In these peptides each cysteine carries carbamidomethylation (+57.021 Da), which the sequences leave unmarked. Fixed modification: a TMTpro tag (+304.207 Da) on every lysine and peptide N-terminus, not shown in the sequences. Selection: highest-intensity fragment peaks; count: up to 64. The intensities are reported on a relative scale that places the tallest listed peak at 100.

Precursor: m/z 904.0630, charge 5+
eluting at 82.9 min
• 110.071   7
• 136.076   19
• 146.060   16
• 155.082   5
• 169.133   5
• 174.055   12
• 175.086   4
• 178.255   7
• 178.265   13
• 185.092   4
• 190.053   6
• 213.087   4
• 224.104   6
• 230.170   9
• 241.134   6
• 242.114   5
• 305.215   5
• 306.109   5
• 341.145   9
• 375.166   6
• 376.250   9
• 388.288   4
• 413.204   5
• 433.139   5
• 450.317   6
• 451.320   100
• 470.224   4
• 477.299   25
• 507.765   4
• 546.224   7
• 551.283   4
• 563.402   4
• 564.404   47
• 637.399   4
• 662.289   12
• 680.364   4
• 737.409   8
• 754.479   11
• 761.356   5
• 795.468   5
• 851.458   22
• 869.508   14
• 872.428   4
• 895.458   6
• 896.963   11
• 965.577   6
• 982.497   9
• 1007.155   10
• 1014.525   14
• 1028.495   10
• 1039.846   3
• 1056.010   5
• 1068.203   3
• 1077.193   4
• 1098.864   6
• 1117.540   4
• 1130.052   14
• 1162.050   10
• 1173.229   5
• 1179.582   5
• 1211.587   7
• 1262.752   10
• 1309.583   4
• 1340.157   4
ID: ATPYNYPVPVRDDGNM(ox)PDVPSHPQDPLGPSLDW(kyn)LK
Conf.: tentative
Next best: none found
Measured neutral mass: 4515.279 Da
Peaks accounted for: H immonium at 110.071, Y immonium at 136.076, int. GP at 155.082, int. PS at 185.092, int. PD at 213.087, int. GPS-H2O at 224.104, int. GPS at 242.114, cleaved tag at 305.215, int. DW(kyn) at 306.109, int. PQD at 341.145, int. PYN at 375.166, b_1+ at 376.250, int. PSLD at 413.204, y_1+ at 451.320, b_2+ at 477.299, int. PQDPL at 551.283, y_2+ at 564.404, int. PSHPQD at 662.289, b_4+ at 737.409, y_3+ at 754.479, b_5+ at 851.458, y_4+ at 869.508, b_13++ at 896.963, b_15++ at 982.497, b_6+ at 1014.525, b_25+++ at 1028.495, b_16++ at 1056.010, b_28+++ at 1117.540, b_18++ at 1162.050, b_19++ at 1211.587

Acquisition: Source species: Mus musculus. Sample details: material: heart. Enzyme used for proteolysis: trypsin. Fragmentation: HCD; instrument: Orbitrap Fusion Lumos.